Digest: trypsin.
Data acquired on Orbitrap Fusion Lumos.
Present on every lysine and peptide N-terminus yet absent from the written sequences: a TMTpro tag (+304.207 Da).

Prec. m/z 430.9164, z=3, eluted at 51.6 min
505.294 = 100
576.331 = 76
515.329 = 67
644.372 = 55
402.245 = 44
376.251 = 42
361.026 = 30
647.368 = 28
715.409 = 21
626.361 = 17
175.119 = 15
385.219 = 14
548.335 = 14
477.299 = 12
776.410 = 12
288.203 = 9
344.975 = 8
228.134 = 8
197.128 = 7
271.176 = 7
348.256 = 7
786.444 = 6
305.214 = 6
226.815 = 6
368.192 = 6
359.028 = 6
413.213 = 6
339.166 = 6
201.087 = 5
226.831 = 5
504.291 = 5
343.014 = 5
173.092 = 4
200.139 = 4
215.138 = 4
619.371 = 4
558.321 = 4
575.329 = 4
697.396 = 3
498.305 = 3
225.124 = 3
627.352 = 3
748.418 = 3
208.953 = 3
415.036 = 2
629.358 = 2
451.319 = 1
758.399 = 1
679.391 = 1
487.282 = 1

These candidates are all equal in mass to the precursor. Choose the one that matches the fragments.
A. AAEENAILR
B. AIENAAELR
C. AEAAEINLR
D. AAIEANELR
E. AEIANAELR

AEAAEINLR, candidate C.

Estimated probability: 0.99
Ion assignments: b(2) 505.294, b(3) 576.331, y(4) 515.329, y(5) 644.372, y(3) 402.245, b(1) 376.251, b(4) 647.368, y(6) 715.409, y(5)-H2O 626.361, y(1) 175.119, y(3)-NH3 385.219, a(3) 548.335, a(2) 477.299, b(5) 776.410, y(2) 288.203, IN internal 228.134, y(2)-NH3 271.176, a(1) 348.256, y(7) 786.444, cleaved tag 305.214, EA internal 201.087, EA-CO internal 173.092, IN-CO internal 200.139, a(4) 619.371, b(3)-H2O 558.321, y(6)-H2O 697.396, y(4)-NH3 498.305, y(5)-NH3 627.352, a(5) 748.418, b(4)-H2O 629.358, b(5)-H2O 758.399, b(2)-H2O 487.282